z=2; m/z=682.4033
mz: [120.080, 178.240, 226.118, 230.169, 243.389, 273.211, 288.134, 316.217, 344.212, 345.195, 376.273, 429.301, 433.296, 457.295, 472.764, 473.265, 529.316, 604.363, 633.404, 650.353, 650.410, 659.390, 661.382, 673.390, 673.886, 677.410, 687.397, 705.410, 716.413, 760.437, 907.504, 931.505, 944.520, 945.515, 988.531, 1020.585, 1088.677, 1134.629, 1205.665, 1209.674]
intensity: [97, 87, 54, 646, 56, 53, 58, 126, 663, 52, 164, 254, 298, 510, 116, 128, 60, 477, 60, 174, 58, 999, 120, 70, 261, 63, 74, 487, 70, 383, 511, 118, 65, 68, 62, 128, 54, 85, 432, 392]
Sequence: (+229.16)-NIFTPEGK(+229.16) (confidence 99%)
Mass error: +0.6 ppm
Matched intensity: 73%
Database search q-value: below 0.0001
Protein: Solute carrier family 25 member 20 (SLC25A20, A0ABI8AT07)
Order not fixed by the main ion series: P5-E6
Assigned peaks:
| m/z | ion |
|---|---|
| 376.273 | y1+ |
| 433.296 | y2+ |
| 659.390 | y4+ |
| 760.437 | y5+ |
| 907.504 | y6+ |
| 1020.585 | y7+ |
| 344.212 | b1+ |
| 457.295 | b2+ |
| 604.363 | b3+ |
| 705.410 | b4+ |
| 931.505 | b6+ |
| 988.531 | b7+ |
| 687.397 | b4-H2O+ |
| 316.217 | a1+ |
| 429.301 | a2+ |
| 673.390 | precursor-H2O++ |
| 673.886 | precursor-NH3++ |
| 120.080 | immonium F |
| 230.169 | cleaved tag |

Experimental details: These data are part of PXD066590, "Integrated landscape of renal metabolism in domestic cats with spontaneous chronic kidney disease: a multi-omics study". Species sampled: Felis catus. Sample conditions: material: kidney cortex. Peptides were generated by digestion with trypsin. Acquisition instrument: Orbitrap Fusion Lumos.